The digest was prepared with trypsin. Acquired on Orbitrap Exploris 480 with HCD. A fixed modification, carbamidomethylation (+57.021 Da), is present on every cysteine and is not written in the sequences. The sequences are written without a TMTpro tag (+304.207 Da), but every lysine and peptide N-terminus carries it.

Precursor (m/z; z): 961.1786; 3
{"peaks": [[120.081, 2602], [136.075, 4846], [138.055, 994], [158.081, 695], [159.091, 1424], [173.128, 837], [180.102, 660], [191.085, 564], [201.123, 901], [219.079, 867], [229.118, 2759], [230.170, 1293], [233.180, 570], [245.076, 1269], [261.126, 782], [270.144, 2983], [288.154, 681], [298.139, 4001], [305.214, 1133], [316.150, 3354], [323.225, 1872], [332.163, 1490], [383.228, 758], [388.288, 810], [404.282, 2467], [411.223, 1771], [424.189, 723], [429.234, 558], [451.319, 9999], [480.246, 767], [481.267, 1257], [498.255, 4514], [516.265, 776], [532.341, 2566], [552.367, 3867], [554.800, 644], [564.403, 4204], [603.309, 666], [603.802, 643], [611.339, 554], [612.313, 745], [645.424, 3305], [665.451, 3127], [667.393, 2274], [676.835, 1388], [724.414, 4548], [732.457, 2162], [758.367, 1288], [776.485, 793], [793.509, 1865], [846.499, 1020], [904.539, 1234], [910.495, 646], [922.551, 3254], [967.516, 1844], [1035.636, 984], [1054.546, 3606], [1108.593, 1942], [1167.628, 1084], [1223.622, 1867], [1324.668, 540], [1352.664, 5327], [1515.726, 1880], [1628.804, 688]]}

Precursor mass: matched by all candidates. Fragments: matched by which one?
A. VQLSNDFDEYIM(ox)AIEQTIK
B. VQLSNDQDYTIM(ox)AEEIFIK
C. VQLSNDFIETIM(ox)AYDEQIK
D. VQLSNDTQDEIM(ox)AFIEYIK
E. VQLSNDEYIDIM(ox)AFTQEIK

Option A.

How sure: 0.99
Peak identities: 451.319 is y1, 1352.664 is b9, 136.075 is Y immonium, 564.403 is y2, 645.424 is b3, 922.551 is y5, 665.451 is y3, 120.081 is F immonium, 532.341 is b2, 404.282 is b1, 732.457 is b4, 1108.593 is b7, 1515.726 is b10, 1223.622 is b8, 793.509 is y4, 332.163 is internal-IM(ox)A, 245.076 is internal-DE, 904.539 is y5-H2O, 305.214 is whole tag, 846.499 is b5, 1035.636 is y6, 201.123 is internal-LS, 219.079 is internal-M(ox)A, 173.128 is internal-LS-CO, 776.485 is y4-NH3, 261.126 is internal-IM(ox), 424.189 is internal-YIM(ox), 1628.804 is b11, 191.085 is internal-M(ox)A-CO, 1324.668 is a9